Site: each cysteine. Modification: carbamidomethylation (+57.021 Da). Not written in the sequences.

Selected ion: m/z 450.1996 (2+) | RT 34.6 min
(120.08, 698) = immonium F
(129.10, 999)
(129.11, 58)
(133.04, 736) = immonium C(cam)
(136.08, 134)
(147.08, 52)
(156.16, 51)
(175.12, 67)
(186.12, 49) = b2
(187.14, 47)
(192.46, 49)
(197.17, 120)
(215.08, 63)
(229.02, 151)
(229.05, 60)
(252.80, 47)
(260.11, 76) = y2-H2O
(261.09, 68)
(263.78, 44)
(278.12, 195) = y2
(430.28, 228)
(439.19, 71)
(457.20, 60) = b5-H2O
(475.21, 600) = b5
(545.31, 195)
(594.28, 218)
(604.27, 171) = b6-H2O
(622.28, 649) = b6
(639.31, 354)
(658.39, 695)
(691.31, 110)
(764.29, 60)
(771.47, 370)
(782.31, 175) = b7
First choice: KGSSDFCV
Conf.: very high, 98%
Also possible: -
Modifications: only the fixed ones; Calculated mass: 898.3855 Da; Cleavages seen: 4 of 7; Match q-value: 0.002; Protein: Adenosylhomocysteinase 3 (AHCYL2, Q96HN2); Protein's organism: Homo sapiens; Observed mass: 898.385 Da; Order not fixed by the main ion series: K1-G2, S3-D5

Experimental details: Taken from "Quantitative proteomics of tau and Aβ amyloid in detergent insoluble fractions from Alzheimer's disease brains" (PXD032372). Taxonomy: Homo sapiens. Proteins were proteolysed with Lys-N. Fragmentation was carried out by HCD, with Orbitrap Eclipse as the instrument.